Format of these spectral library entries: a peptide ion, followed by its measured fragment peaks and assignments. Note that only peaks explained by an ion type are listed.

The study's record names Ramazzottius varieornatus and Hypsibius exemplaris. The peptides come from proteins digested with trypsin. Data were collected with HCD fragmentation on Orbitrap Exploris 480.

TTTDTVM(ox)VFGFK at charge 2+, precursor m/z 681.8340
1. 147.113 = 0.216 (y1)
2. 173.128 = 0.497 (internal-TV-CO)
3. 175.107 = 1.000 (a2)
4. 185.092 = 0.527 (b2-H2O)
5. 189.087 = 0.064 (internal-TD-CO)
6. 201.123 = 0.259 (internal-TV)
7. 203.103 = 0.663 (b2)
8. 217.081 = 0.196 (internal-TD)
9. 247.111 = 0.071 (internal-VM(ox))
10. 286.140 = 0.213 (b3-H2O)
11. 294.183 = 0.112 (y2)
12. 300.120 = 0.135 (internal-TTD-H2O)
13. 318.129 = 0.144 (internal-TTD)
14. 351.203 = 0.372 (y3)
15. 401.168 = 0.061 (b4-H2O)
16. 498.270 = 0.478 (y4)
17. 502.216 = 0.048 (b5-H2O)
18. 520.228 = 0.047 (b5)
19. 571.787 = 0.065 (y10-H2O++)
20. 597.340 = 0.229 (y5)
21. 744.373 = 0.389 (y6)
22. 779.449 = 0.169 (y7-CH4SO)
23. 843.439 = 0.233 (y7)
24. 880.492 = 0.210 (y8-CH4SO)
25. 944.489 = 0.305 (y8)
26. 995.524 = 0.314 (y9-CH4SO)
27. 1041.499 = 0.061 (y9-H2O)
28. 1059.517 = 0.351 (y9)
29. 1096.566 = 0.486 (y10-CH4SO)
30. 1160.571 = 0.423 (y10)
31. 1161.574 = 0.429 (y10 isotope)
Confidence: confident, 99%

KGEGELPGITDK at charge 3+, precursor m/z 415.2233
1. 147.113 = 0.275 (y1)
2. 155.082 = 0.303 (internal-PG)
3. 262.141 = 0.163 (y2)
4. 315.677 = 1.000 (y6++)
5. 363.189 = 0.472 (y3)
6. 483.217 = 0.238 (b5-H2O)
7. 501.233 = 0.899 (b5)
8. 533.294 = 0.601 (y5)
9. 586.321 = 0.276 (a6)
10. 614.314 = 0.394 (b6)
11. 630.346 = 0.880 (y6)
Confidence: confident, 99%